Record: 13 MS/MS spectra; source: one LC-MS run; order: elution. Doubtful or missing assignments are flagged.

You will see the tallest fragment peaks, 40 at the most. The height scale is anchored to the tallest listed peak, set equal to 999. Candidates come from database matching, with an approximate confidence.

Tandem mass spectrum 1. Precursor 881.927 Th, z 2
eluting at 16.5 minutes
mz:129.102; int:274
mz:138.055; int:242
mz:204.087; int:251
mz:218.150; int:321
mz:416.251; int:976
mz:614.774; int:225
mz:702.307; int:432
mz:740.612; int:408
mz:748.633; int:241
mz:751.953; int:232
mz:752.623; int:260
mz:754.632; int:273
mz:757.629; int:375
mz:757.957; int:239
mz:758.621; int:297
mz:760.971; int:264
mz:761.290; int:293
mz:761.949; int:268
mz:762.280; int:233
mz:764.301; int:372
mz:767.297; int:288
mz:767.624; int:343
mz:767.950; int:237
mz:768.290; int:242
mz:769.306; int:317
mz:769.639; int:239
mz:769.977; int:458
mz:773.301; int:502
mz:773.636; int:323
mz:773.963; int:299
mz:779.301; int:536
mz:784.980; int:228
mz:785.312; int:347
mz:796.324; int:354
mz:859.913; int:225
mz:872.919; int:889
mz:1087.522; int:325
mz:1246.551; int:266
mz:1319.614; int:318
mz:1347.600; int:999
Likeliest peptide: RSAEEEPSTSTATPTAK (fairly confident)
Bonds covered: 4 of 16
Protein match: RING-type E3 ubiquitin-protein ligase PPIL2 (Ppil2, Q9D787)
Residues: 492-508
Assigned peaks:
129.102 y1-H2O+
218.150 y2+
416.251 y4+
614.774 b12-H2O++
702.307 b6+
872.919 precursor-H2O++
1246.551 b12+
1319.614 a13+
1347.600 b13+

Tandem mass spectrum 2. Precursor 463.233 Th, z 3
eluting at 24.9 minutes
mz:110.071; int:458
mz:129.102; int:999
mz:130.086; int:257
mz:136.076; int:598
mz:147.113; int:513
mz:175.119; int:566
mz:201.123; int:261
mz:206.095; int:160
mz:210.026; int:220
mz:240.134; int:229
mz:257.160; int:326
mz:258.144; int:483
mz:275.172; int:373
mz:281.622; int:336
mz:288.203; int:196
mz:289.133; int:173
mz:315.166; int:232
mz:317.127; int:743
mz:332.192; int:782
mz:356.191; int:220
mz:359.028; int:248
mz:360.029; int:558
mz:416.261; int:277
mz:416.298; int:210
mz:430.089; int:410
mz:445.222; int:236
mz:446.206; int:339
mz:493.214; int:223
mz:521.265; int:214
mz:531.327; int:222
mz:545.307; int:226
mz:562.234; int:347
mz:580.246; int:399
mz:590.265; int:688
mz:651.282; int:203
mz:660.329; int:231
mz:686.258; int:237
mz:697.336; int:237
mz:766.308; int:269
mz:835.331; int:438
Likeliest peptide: VGPNADSLSDREK (tentative); alternatively ENERPSAGSKANK (doubtful)
The evidence is split between these peptides.
Assigned peaks for the leading candidate:
129.102 a2+
130.086 y1-NH3+
147.113 y1+
258.144 y2-H2O+

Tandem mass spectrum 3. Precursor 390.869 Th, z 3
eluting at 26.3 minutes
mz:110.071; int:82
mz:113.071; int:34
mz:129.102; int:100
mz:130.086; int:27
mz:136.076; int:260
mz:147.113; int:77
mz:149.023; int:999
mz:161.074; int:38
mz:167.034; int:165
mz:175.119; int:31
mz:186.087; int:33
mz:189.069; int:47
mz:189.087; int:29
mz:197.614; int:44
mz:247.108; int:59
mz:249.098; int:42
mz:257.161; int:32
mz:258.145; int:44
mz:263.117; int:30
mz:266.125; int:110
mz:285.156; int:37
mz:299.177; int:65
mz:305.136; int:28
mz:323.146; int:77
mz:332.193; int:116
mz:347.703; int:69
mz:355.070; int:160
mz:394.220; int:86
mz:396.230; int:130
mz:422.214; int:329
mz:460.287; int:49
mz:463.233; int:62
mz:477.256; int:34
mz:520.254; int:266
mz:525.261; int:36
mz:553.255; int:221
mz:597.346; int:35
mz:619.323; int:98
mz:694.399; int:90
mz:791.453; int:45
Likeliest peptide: YSEPPHALTR (confident)
Bonds covered: 5 of 9
Protein match: Ephrin type-A receptor 2 (Epha2, Q03145)
Residues: 386-395
Assigned peaks:
110.071 imm(H)
136.076 imm(Y)
175.119 y1+
299.177 y5++
347.703 y6++
396.230 y7++
460.287 y4+
597.346 y5+
694.399 y6+
791.453 y7+

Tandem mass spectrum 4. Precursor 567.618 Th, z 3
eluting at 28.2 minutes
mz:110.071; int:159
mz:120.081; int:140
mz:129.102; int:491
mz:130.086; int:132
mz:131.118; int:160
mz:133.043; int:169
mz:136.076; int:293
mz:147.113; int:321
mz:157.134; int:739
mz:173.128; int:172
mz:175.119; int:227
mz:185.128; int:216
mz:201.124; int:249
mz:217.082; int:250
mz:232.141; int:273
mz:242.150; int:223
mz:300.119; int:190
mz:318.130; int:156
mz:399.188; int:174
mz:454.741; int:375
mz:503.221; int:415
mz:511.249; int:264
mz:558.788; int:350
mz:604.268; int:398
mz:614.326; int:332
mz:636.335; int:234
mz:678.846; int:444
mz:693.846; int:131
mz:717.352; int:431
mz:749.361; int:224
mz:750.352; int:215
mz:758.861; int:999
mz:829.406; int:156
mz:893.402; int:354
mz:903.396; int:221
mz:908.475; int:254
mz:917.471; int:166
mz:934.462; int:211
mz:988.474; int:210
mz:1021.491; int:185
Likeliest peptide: ALC(+57.02)SLRQEEPQNQK (fairly confident)
Bonds covered: 4 of 13
Protein match: Protein PML (Pml, Q60953)
Residues: 359-372
Assigned peaks:
129.102 y1-H2O+
130.086 y1-NH3+
133.043 imm(C(cam))
147.113 y1+
157.134 a2+
185.128 b2+
614.326 y5+
678.846 y11++
750.352 y12-NH3++
758.861 y12++

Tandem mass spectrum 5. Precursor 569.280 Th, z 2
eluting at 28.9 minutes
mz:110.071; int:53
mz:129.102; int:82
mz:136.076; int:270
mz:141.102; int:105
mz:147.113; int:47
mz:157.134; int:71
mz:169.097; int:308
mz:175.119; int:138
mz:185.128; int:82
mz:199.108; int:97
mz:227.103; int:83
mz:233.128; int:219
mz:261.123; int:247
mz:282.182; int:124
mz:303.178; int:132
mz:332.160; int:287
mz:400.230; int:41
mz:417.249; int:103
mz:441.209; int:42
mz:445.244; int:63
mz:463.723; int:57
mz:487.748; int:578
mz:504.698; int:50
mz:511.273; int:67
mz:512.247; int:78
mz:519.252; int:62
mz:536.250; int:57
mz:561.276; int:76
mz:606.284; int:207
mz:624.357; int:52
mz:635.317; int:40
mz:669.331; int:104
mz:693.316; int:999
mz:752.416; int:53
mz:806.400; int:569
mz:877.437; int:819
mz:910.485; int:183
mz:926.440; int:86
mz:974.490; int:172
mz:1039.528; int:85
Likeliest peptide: YPAISSSEQR (confident)
Bonds covered: 8 of 9
Protein match: RNA polymerase II elongation factor ELL (Ell, O08856)
Residues: 494-503
Assigned peaks:
136.076 imm(Y)
141.102 int(PA-CO)
157.134 int(AI-CO)
169.097 int(PA)
175.119 y1+
185.128 int(AI)
233.128 a2+
261.123 b2+
282.182 int(PAI)
303.178 y2+
332.160 b3+
417.249 a4+
445.244 b4+
487.748 y9++
519.252 y4+
606.284 y5+
693.316 y6+
806.400 y7+
877.437 y8+
974.490 y9+

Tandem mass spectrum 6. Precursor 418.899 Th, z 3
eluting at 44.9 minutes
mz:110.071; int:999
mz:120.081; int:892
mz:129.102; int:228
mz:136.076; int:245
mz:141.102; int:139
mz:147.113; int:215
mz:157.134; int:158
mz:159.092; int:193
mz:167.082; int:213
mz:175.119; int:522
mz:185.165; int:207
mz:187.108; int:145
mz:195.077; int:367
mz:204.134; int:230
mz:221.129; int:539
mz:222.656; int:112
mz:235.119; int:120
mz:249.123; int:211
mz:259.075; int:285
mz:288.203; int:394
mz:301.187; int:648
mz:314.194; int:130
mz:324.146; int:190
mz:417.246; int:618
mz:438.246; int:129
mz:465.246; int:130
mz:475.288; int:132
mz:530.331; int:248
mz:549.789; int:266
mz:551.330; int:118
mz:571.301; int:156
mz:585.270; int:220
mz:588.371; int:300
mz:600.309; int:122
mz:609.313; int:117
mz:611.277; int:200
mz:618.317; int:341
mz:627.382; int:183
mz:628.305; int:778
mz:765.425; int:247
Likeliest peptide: LDRENPLELR (confident)
Bonds covered: 6 of 9
Protein match: ArhGAP9 (Arhgap9, Q1HDU4)
Residues: 350-359
Assigned peaks:
175.119 y1+
249.123 b4-NH3++
288.203 y2+
314.194 y5++
417.246 y3+
530.331 y4+
571.301 y9++
600.309 a5+
611.277 b5-NH3+
627.382 y5+
628.305 b5+
Looks chimeric with: QM(+15.99)VIDVLHPGK, 3+, precursor 418.23. Ions: y1+ 147.113, y2+ 204.134, y3+ 301.187, y4+ 438.246, y5+ 551.330, y7+ 765.425

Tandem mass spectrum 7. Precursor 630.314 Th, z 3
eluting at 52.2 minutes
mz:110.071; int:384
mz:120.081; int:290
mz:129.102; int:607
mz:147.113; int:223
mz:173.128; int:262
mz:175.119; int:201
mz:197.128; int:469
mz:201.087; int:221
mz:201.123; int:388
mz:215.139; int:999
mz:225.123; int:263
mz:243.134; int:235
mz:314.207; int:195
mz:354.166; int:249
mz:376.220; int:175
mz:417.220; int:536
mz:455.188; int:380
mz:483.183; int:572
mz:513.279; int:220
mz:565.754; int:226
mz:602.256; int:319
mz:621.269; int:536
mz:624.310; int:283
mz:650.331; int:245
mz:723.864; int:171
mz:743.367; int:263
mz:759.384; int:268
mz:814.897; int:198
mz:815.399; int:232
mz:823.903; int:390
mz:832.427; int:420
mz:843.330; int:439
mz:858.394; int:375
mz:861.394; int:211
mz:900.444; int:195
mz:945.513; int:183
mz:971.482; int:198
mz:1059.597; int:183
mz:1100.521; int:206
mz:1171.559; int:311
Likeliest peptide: ELEAFKAELDTEHTQK (confident)
Bonds covered: 13 of 15
Protein match: Dysbindin (Dtnbp1, Q91WZ8)
Residues: 165-180
Assigned peaks:
110.071 imm(H)
120.081 imm(F)
129.102 y1-H2O+
147.113 y1+
201.087 int(EA)
215.139 a2+
225.123 b2-H2O+
243.134 b2+
354.166 b3-H2O+
376.220 y3+
483.183 int(DTEH)
513.279 y4+
624.310 b11++
650.331 y11++
723.864 y12++
743.367 y6+
759.384 y13++
814.897 y14-H2O++
815.399 y14-NH3++
823.903 y14++
858.394 y7+
900.444 b8-H2O+
971.482 y8+
1100.521 y9+
1171.559 y10+

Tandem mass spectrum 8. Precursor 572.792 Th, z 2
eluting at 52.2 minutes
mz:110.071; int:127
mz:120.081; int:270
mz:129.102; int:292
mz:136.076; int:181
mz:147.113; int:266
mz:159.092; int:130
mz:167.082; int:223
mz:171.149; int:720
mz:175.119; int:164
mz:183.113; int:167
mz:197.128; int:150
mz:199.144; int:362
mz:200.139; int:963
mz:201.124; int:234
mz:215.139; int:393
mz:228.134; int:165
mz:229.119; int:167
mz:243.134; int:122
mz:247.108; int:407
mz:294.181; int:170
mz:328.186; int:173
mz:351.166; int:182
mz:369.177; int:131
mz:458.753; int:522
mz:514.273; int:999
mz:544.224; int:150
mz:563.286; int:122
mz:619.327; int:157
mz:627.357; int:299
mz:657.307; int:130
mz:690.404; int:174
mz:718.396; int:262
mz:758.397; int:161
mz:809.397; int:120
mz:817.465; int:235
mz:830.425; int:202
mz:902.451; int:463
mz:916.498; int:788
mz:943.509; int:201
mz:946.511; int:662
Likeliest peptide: ELGSMLPGNAR (confident)
Bonds covered: 5 of 10
Protein match: Circadian locomoter output cycles protein kaput (Clock, O08785)
Residues: 56-66
Assigned peaks:
175.119 y1+
215.139 a2+
243.134 b2+
369.177 b4-H2O+
514.273 y5+
627.357 y6+
758.397 y7+
902.451 y9+

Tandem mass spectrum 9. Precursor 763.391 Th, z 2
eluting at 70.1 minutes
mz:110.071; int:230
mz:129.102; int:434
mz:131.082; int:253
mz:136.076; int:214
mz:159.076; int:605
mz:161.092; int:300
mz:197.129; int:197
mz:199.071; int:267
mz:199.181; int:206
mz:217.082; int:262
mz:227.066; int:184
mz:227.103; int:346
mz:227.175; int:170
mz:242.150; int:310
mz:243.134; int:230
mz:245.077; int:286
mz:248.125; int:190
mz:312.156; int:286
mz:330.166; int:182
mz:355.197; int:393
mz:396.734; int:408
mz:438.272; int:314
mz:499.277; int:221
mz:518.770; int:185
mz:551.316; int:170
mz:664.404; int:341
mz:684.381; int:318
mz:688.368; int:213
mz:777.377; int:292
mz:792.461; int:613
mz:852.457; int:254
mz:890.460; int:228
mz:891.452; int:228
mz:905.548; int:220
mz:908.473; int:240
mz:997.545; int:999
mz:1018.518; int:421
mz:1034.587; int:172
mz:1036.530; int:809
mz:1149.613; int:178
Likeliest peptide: EDPEKPVLQIESAA (fairly confident)
Bonds covered: 6 of 13
Protein match: Caveolae-associated protein 3 (Cavin3, Q91VJ2)
Residues: 247-260
Assigned peaks:
161.092 y2+
217.082 a2+
227.066 b2-H2O+
245.077 b2+
248.125 y3+
312.156 int(IES-H2O)
330.166 int(IES)
355.197 int(PEK)
438.272 int(PVLQ)
518.770 b9++
551.316 int(PEKPV)
664.404 int(PEKPVL)
777.377 b7-H2O+
890.460 b8-H2O+
891.452 b8-NH3+
908.473 b8+
1018.518 b9-H2O+
1036.530 b9+
1149.613 b10+

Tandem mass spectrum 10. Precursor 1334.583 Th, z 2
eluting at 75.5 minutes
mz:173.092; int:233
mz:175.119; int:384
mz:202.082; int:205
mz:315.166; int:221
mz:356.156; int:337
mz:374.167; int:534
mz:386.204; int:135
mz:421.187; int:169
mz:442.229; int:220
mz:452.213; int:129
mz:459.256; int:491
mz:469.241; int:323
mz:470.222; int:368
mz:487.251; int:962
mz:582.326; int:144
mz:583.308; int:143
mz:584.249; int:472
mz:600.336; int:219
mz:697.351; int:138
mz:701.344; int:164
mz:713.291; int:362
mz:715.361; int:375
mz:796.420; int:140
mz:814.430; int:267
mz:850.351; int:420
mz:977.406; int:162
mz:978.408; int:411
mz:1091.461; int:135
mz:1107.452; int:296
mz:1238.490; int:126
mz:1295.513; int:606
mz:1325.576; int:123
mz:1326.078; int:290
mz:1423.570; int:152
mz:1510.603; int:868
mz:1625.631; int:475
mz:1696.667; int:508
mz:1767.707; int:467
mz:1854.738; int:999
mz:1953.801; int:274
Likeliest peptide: TASNIIDVSAADSQGMEQHEYMDR (confident)
Bonds covered: 20 of 23
Protein match: Ragulator complex protein LAMTOR1 (Lamtor1, Q9CQ22)
Residues: 61-84
Assigned peaks:
173.092 b2+
175.119 y1+
202.082 int(SN)
315.166 int(SNI)
356.156 b4-H2O+
374.167 b4+
386.204 int(ASNI)
421.187 y3+
459.256 a5+
469.241 b5-H2O+
470.222 b5-NH3+
487.251 b5+
582.326 b6-H2O+
583.308 b6-NH3+
584.249 y4+
600.336 b6+
697.351 b7-H2O+
713.291 y5+
715.361 b7+
796.420 b8-H2O+
814.430 b8+
850.351 y6+
977.406 y17++
978.408 y7+
1091.461 y19++
1107.452 y8+
1238.490 y9+
1295.513 y10+
1325.576 precursor-H2O++
1326.078 precursor-NH3++
1423.570 y11+
1510.603 y12+
1625.631 y13+
1696.667 y14+
1767.707 y15+
1854.738 y16+
1953.801 y17+

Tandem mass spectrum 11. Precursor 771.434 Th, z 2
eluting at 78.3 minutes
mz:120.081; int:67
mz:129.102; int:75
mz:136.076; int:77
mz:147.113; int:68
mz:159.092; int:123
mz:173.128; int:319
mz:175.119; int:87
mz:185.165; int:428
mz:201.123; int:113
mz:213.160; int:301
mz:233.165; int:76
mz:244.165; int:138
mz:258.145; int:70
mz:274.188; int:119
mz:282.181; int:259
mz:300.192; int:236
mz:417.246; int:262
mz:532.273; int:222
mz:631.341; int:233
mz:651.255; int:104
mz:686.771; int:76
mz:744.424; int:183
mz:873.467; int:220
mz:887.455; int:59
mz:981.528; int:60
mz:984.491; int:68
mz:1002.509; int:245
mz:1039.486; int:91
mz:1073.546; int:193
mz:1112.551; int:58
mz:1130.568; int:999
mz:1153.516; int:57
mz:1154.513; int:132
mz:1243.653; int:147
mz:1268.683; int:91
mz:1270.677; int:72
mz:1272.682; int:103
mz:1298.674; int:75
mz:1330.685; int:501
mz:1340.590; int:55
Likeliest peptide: IRGSELELLQEVR (fairly confident)
Bonds covered: 3 of 12
Protein match: E3 ubiquitin-protein ligase TRIM21 (Trim21, Q62191)
Residues: 240-252
Assigned peaks:
175.119 y1+
274.188 y2+
1268.683 b11+
1272.682 y11+

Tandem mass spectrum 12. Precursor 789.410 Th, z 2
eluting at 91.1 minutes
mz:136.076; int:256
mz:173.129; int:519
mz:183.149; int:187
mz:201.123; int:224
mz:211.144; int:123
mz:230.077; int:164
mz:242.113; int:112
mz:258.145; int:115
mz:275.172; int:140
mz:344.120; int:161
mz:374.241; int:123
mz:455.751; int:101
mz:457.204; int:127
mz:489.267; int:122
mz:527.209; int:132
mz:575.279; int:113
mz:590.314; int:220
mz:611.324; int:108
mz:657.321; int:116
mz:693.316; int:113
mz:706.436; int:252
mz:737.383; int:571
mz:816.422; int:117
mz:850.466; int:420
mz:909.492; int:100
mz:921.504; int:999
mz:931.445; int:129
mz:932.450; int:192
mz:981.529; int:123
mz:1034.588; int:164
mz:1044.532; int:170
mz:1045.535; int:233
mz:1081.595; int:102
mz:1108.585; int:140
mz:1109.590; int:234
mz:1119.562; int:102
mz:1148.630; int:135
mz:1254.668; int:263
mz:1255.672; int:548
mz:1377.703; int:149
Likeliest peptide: SINDNIAIFTDVQK (confident)
Bonds covered: 10 of 13
Protein match: Cytoskeleton-associated protein 4 (Ckap4, Q8BMK4)
Residues: 226-239
Assigned peaks:
173.129 a2+
201.123 b2+
230.077 int(ND)
258.145 y2-NH3+
275.172 y2+
344.120 int(NDN)
374.241 y3+
457.204 int(INDN)
489.267 y4+
527.209 b5-NH3+
590.314 y5+
657.321 b6+
737.383 y6+
850.466 y7+
921.504 y8+
1034.588 y9+
1148.630 y10+
1377.703 y12+
Looks chimeric with: VGRPSNIGQAQPIIDQLAEEAR, 3+, precursor 788.09. Ions: y5+ 575.279, b6+ 611.324, y7+ 816.422, b9+ 909.492, y8+ 931.445, y9+ 1044.532, b11+ 1108.585, y11+ 1254.668

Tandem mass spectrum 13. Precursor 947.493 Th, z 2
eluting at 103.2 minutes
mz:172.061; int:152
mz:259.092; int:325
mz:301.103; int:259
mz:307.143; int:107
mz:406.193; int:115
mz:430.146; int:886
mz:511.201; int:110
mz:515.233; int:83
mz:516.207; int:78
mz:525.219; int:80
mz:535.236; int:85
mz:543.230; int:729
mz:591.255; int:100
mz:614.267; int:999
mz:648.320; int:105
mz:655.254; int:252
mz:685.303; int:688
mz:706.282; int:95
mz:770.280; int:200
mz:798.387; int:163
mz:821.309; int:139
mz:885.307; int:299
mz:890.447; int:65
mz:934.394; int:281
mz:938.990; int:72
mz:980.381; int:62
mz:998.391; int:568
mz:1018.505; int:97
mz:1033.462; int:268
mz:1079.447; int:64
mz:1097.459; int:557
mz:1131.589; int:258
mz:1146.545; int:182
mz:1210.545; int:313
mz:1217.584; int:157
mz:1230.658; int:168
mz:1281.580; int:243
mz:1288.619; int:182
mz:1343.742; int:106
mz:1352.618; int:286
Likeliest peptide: QSTSFLVLQEILESDGK (fairly confident)
Bonds covered: 8 of 16
Protein match: PDZ and LIM domain protein 1 (Pdlim1, O70400)
Residues: 210-226
Assigned peaks:
406.193 y4+
535.236 y5+
648.320 y6+
890.447 y8+
1018.505 y9+
1131.589 y10+
1230.658 y11+
1343.742 y12+

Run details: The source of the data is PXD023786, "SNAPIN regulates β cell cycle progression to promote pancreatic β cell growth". organism=Mus musculus. The protease here was trypsin. Recorded with HCD fragmentation (instrument: Orbitrap Fusion Lumos).